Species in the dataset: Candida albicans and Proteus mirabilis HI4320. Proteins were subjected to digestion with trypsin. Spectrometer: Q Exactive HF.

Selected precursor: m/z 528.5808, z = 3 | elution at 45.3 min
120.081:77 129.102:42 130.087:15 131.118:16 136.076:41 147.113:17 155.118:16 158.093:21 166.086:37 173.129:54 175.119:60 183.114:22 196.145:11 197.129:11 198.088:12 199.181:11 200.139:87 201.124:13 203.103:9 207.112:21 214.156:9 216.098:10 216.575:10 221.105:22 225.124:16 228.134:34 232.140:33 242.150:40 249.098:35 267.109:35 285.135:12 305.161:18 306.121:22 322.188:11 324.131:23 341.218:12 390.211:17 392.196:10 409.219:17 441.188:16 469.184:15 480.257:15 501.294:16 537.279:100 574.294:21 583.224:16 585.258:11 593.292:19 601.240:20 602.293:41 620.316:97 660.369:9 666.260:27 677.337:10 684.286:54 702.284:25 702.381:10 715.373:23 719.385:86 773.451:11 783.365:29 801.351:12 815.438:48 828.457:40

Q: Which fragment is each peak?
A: y5 at 537.279, y6-CH4SO at 620.316, y7-CH4SO at 719.385, immonium F at 120.081, y1 at 175.119, immonium Y at 136.076, b2-H2O at 249.098, b2 at 267.109, b6 at 702.284, b3 at 324.131, b3-H2O at 306.121, y1-NH3 at 158.093, b5 at 601.240, y2-NH3 at 305.161, y3 at 409.219, b5-H2O at 583.224, y4 at 480.257, b4-H2O at 469.184, internal GAS-H2O at 198.088, b7 at 801.351, y2 at 322.188, internal GAS at 216.098, y7(2+) at 392.196

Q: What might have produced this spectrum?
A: {"EHGYNTVVM(ox)GASFR": "near certain"}